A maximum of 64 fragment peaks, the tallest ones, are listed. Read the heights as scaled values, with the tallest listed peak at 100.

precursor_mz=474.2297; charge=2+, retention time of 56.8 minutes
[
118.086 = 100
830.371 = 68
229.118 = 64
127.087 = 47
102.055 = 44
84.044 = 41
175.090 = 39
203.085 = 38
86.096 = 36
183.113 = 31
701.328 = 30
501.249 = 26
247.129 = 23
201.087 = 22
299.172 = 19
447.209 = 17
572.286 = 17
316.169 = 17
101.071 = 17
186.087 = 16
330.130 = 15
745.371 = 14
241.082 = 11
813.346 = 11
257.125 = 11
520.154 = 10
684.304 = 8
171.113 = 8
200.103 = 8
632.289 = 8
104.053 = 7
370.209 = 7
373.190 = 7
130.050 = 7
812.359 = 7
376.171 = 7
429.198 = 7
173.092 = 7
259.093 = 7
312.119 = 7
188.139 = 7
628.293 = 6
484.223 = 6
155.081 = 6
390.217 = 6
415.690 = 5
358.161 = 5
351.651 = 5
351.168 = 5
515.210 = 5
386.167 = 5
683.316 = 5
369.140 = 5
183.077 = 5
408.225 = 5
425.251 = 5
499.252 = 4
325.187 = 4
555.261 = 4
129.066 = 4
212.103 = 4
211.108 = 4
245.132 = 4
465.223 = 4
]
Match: AMLGQAEEV (secure)
Theoretical neutral mass: 946.4430 Da
Error: +2.0 ppm
Intensity explained: 83%
Bond coverage: 7 of 8
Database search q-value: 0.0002
From protein: T-complex protein 1 subunit alpha (TCP1, P17987)
Measured neutral mass: 946.445 Da
Stretches of unproven order: A1-M2
Peaks accounted for:
118.086	y1
247.129	y2
376.171	y3
447.209	y4
632.289	y6
745.371	y7
203.085	b2
316.169	b3
373.190	b4
501.249	b5
572.286	b6
701.328	b7
830.371	b8
229.118	y2-18
358.161	y3-18
429.198	y4-18
484.223	b5-17
555.261	b6-17
683.316	b7-18
684.304	b7-17
812.359	b8-18
813.346	b8-17
175.090	a2
465.223	parent-18^2
171.113	internal LG
173.092	internal AE-28
183.077	internal AE-18
186.087	internal GQ
200.103	internal QA
201.087	internal AE
241.082	internal EE-18
245.132	internal ML
257.125	internal GQA
259.093	internal EE
299.172	internal LGQ
312.119	internal AEE-18
330.130	internal AEE
370.209	internal LGQA
386.167	internal GQAE
84.044	Imm-E-18
86.096	Imm-L/I
101.071	Imm-Q
102.055	Imm-E
104.053	Imm-M

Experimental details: Organism(s): Homo sapiens. Sample conditions: run type: fraction series; strain: SK-N-MC expressing HLA-A*02:01; material: cells; health: Ewing sarcoma; treatment: interferon gamma; dose: 100 IU/mL; time: 24 h; extract: HLA class I peptides (bb7.2 immunoprecipitation); fraction: 5. No protease step here; the peptides were measured undigested. Measured on Orbitrap Fusion (HCD).